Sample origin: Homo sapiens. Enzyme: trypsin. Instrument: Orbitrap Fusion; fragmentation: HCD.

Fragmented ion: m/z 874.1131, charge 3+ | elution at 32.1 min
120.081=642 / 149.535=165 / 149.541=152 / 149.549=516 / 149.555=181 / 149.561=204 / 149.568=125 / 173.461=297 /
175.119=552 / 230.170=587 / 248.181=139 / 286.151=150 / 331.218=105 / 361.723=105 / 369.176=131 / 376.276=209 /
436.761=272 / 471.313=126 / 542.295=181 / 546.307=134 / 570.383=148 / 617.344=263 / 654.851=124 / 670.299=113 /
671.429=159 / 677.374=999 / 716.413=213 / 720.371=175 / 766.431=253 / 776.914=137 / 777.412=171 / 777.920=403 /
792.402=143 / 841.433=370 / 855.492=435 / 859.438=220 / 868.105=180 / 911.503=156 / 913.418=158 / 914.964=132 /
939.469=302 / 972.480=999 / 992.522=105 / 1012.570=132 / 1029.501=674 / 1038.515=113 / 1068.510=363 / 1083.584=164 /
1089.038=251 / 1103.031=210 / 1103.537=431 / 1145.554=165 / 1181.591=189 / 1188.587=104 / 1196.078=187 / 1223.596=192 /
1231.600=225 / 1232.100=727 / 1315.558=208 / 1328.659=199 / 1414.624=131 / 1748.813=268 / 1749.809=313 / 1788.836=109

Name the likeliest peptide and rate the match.
(tmt)-TNTAVRPYC(cam)FIEFDNFIQR - confident, 99%

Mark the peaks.
immonium F at 120.081; y1 at 175.119; cleaved tag at 230.170; y2-NH3 at 286.151; b1 at 331.218; b6^2 at 436.761; b3 at 546.307; b4 at 617.344; y5 at 677.374; b5 at 716.413; b10^2 at 720.371; b11^2 at 776.914; b11^2+i at 777.412; y6 at 792.402; b12^2 at 841.433; b6-NH3 at 855.492; prec-H2O^3 at 868.105; b13^2 at 914.964; y7 at 939.469; b14^2 at 972.480; b15^2 at 1029.501; y8 at 1068.510; b16^2 at 1103.031; b16^2+i at 1103.537; y18^2 at 1145.554; y9 at 1181.591; b18^2 at 1223.596; y10 at 1328.659; y13 at 1748.813; y13+i at 1749.809